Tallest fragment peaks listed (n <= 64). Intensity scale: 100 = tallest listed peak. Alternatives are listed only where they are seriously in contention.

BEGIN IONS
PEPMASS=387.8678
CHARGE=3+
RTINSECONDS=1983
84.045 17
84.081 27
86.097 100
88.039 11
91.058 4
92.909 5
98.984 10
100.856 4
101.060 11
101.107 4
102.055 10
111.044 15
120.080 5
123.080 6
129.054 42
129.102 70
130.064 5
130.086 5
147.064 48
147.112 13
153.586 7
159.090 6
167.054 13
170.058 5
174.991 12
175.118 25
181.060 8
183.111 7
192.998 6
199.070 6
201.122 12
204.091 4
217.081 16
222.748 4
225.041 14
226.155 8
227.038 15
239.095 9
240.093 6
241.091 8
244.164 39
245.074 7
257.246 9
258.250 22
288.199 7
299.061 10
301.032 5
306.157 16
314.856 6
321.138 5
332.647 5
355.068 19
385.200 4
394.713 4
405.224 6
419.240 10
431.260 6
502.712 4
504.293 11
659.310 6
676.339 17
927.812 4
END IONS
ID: DELKQELMR (firm, 98%)
Modified residues: none; Chemical formula: C48H84N14O17S; Theoretical neutral mass: 1160.5860 Da; Error: -3.8 ppm; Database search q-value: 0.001; Residues the ladder does not order: D1-E2, L3-K4, Q5-E6
What each peak is:
- 84.045: Imm-E-H2O
- 84.081: Imm-K-NH3
- 86.097: Imm-L/I
- 88.039: a1
- 101.107: Imm-K
- 102.055: Imm-E
- 175.118: y1
- 217.081: a2
- 245.074: b2
- 306.157: y2
- 419.240: y3
- 659.310: y5-NH3
- 676.339: y5

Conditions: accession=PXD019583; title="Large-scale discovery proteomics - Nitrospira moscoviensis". This one is from Nitrospira moscoviensis. Sample conditions: run type: fraction series; strain: M-1; genome: NZ_CP011801.1; material: cells; medium: NOB mineral salts medium with nitrite; setting: membrane bioreactor, steady state; extract: soluble protein fraction, high pH reversed-phase fractionated; fraction: high pH fraction 2. Protein digestion was performed with trypsin. Tandem mass spectra were obtained on Q Exactive.